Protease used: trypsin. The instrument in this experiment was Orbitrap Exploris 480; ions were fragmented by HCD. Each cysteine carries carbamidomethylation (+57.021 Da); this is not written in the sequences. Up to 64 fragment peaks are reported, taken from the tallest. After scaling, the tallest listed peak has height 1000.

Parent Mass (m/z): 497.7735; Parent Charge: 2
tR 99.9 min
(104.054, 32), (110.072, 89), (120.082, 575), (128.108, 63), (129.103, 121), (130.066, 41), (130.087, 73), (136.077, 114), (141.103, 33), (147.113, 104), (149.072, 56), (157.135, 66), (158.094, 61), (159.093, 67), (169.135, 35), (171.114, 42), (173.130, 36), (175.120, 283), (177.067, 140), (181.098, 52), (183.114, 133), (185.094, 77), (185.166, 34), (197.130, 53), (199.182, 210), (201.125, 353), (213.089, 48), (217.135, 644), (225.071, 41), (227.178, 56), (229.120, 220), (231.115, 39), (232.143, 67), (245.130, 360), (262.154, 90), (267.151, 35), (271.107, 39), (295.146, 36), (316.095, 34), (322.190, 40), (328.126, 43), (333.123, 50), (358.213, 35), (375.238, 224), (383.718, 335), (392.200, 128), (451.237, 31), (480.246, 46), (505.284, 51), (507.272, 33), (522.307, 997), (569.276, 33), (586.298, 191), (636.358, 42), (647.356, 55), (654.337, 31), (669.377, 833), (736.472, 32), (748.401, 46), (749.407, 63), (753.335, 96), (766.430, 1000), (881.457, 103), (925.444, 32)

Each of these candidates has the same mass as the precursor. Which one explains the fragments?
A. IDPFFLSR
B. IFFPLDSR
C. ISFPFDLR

Answer: A
Count of matched b and y ions: 9 for A, 4 for B and 4 for C.

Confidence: near certain
Fragment matches:
- y1, 175.120
- y2, 262.154
- y3, 375.238
- y4, 522.307
- y5, 669.377
- y6, 766.430
- y6²⁺, 383.718
- y7, 881.457
- b2, 229.120
- y1-NH3, 158.094
- y2-NH3, 245.130
- y3-NH3, 358.213
- y4-NH3, 505.284
- y6-NH3, 749.407
- a2, 201.125
- int. DP-CO, 185.094
- int. DP, 213.089
- int. FF-CO, 267.151
- int. FF, 295.146
- int. PFF, 392.200
- imm F, 120.082